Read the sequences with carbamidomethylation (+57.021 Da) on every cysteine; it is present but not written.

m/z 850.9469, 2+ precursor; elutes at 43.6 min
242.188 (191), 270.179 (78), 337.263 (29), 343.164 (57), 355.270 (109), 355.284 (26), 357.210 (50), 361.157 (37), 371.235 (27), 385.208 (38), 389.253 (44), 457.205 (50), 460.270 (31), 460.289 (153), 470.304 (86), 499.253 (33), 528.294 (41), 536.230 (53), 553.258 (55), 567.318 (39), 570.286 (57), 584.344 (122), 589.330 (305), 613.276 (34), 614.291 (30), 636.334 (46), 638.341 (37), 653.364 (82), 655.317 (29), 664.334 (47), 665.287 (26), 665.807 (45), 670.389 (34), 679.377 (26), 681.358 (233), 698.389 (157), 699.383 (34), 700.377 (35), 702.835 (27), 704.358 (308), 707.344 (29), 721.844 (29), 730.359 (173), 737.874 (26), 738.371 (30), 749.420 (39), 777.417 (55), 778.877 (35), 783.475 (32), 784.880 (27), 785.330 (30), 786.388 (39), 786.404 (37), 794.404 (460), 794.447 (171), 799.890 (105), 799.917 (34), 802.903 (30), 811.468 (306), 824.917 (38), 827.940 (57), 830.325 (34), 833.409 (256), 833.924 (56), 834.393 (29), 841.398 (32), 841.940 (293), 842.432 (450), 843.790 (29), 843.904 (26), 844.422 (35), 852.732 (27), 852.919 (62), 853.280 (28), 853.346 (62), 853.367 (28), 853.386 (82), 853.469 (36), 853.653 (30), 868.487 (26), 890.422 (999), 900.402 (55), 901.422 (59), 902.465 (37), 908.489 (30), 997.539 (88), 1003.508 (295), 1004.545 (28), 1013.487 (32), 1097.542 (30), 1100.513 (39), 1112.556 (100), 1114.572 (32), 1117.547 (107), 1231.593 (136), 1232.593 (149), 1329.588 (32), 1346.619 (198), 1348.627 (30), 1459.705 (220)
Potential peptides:
- IKLS[Formyl]NNLGEDEATLR (0.90)
Modifications: formylation on S4; Molecular formula: C71H121N21O27; Monoisotopic mass: 1699.8741 Da; Error: +3.0 ppm; Bond coverage: 13 of 14; Observed mass: 1699.879 Da
Peak identities:
m/z 242.188: b(2)
m/z 337.263: b(3)-H2O
m/z 343.164: internal LS[Formyl]N
m/z 355.270: b(3)
m/z 371.235: y(3)-H2O
m/z 389.253: y(3)
m/z 457.205: internal LS[Formyl]NN
m/z 460.289: y(4)
m/z 470.304: b(4)
m/z 567.318: b(5)-NH3
m/z 584.344: b(5)
m/z 589.330: y(5)
m/z 665.287: y(12)-NH3++
m/z 670.389: a(6)
m/z 681.358: b(6)-NH3
m/z 698.389: b(6)
m/z 704.358: y(6)
m/z 707.344: b(13)++
m/z 721.844: y(13)-NH3++
m/z 730.359: y(13)++
m/z 783.475: a(7)
m/z 794.404: y(14)++
m/z 794.447: b(7)-NH3
m/z 811.468: b(7)
m/z 833.409: y(7)
m/z 841.940: precursor-H2O++
m/z 842.432: precursor-NH3++
m/z 868.487: b(8)
m/z 890.422: y(8)
m/z 997.539: b(9)
m/z 1003.508: y(9)
m/z 1100.513: y(10)-NH3
m/z 1112.556: b(10)
m/z 1117.547: y(10)
m/z 1231.593: y(11)
m/z 1232.593: y(11) M+1
m/z 1329.588: y(12)-NH3
m/z 1346.619: y(12)
m/z 1459.705: y(13)

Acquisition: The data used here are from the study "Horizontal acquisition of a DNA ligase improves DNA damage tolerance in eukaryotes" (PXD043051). The sample was taken from Adineta vaga. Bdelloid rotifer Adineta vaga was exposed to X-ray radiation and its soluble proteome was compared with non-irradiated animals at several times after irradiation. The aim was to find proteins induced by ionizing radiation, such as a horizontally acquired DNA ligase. Recorded for this sample: material: whole animal soluble protein extract. Digestion enzyme: trypsin. Instrument for these spectra: timsTOF Pro.